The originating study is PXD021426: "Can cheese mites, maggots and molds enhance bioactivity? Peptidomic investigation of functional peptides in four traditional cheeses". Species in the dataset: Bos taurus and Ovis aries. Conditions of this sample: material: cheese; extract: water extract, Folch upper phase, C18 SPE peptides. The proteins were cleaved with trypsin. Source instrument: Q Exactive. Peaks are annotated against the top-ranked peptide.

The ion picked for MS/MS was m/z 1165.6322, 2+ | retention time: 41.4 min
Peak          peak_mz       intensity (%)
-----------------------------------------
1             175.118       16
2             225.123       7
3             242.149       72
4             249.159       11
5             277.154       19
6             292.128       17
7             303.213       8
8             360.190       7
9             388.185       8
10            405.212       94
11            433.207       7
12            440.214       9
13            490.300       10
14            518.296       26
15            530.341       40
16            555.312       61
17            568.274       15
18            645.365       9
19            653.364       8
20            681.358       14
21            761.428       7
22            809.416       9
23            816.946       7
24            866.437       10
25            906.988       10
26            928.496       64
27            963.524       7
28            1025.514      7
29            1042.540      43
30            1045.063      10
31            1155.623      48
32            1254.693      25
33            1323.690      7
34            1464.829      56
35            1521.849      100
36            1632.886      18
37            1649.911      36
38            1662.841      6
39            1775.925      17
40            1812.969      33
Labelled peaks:
  175.12 y1
  303.21 y2
  530.34 y4
  645.37 y5
  928.50 y7
  1042.54 y8
  1155.62 y9
  1254.69 y10
  1464.83 y12
  1521.85 y13
  761.43 y13++
  1649.91 y14
  1812.97 y15
  906.99 y15++
  963.52 y16++
  1045.06 y17++
  242.15 b2
  405.21 b3
  518.30 b4
  681.36 b5
  809.42 b6
  866.44 b7
  1025.51 y8-NH3
  1632.89 y14-NH3
  816.95 y14-NH3++
  225.12 b2-NH3
  388.19 b3-NH3
  490.30 a4
  653.36 a5
  249.16 YL-CO internal
  277.15 YL internal
  292.13 QY internal
  440.21 YLY internal
  568.27 QYLY internal
Hits:
#1 LQYLYQGPIVLNPWDQVKR (confidence 99%)
Molecular formula: C110H168N28O28 | Theoretical neutral mass: 2329.2583 Da | Mass error: -3.6 ppm | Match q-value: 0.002 | Measured neutral mass: 2329.250 Da | Residues whose order the peaks leave open: L1-Q2, P8-I9, P13-W14, Q16-V17